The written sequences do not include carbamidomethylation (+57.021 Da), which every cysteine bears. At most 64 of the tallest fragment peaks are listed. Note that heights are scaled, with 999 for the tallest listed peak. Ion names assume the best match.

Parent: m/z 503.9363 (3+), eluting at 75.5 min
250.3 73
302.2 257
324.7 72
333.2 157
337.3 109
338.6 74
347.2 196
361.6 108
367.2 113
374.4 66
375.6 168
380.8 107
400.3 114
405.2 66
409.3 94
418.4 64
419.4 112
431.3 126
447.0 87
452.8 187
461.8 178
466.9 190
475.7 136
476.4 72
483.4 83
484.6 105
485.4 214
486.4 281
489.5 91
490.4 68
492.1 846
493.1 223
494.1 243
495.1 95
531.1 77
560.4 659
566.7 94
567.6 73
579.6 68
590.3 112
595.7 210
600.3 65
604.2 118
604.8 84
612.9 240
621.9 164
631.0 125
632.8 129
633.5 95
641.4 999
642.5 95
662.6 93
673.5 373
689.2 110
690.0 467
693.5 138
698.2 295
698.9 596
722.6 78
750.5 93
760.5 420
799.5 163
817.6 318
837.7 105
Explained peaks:
mz,ion
250.3,b2
302.2,y2
380.8,y6^2
409.3,y7^2
419.4,b7^2
431.3,y3
560.4,y4
604.8,b10^2
631.0,y10^2
673.5,y5
690.0,y11-H2O^2
693.5,b5
698.9,y11^2
750.5,b6
760.5,y6
817.6,y7
Proposed peptides:
1) IK(+8)EQWGSLEEFK(+8) (0.99)
PTMs: a heavy SILAC label on K2 and a heavy SILAC label on K12
Theoretical neutral mass: 1508.7846 Da
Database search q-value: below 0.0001
From protein: Superoxide dismutase [Mn/Fe] 1 (sodA, P0A0J1)
Neutral mass: 1508.787 Da

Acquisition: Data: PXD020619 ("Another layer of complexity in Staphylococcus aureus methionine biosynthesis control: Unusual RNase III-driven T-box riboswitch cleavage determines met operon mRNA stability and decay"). The sample analysed here came from Staphylococcus aureus subsp. aureus str. Newman. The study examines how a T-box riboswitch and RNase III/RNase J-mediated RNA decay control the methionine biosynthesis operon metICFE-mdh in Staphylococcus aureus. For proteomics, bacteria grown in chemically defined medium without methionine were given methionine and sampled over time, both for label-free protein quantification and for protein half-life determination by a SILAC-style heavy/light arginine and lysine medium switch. Protease: trypsin. Ions fragmented via CID. Fragments were measured at unit resolution, so match them within 0.5 m/z.